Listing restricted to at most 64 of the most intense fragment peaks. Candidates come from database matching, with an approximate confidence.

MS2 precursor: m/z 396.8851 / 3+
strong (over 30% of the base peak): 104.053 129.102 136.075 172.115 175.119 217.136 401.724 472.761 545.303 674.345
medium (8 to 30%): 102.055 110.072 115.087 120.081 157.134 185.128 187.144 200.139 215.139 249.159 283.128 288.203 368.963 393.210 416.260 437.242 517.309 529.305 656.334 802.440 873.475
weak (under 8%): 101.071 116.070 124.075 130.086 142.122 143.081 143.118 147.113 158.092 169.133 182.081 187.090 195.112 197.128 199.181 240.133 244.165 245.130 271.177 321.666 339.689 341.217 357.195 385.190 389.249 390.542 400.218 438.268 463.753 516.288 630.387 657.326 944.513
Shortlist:
* MLAAKEEQLR [99%]
Modifications: none; Molecular formula: C50H89N15O16S; Calculated monoisotopic mass: 1187.6332 Da; Explained intensity: 57%; Cleavages seen: 9 of 9; Protein match: Polyamine-modulated factor 1-binding protein 1 (PMFBP1, Q8TBY8); Location: 835-844; Organism: Homo sapiens; Observed mass: 1187.633 Da
Annotated peaks:
674.345 → y5
217.136 → a2
104.053 → imm M
545.303 → y4
401.724 → y6²⁺
472.761 → y8²⁺
175.119 → y1
437.242 → y7²⁺
802.440 → y6
416.260 → y3
873.475 → y7
200.139 → int(AK)
115.087 → int(AA-CO)
185.128 → int(LA)
529.305 → y9²⁺
102.055 → imm E
393.210 → y6-NH3²⁺
288.203 → y2
157.134 → int(LA-CO)
656.334 → y5-H2O
101.071 → imm Q
143.081 → int(AA)
245.130 → b2
158.092 → y1-NH3
271.177 → y2-NH3
400.218 → int(AAKE)
463.753 → y8-H2O²⁺
944.513 → y8

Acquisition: Species sampled: Homo sapiens. Sample details: material: ejaculated spermatozoa. The proteins had been digested by trypsin. Peptides were fragmented with HCD.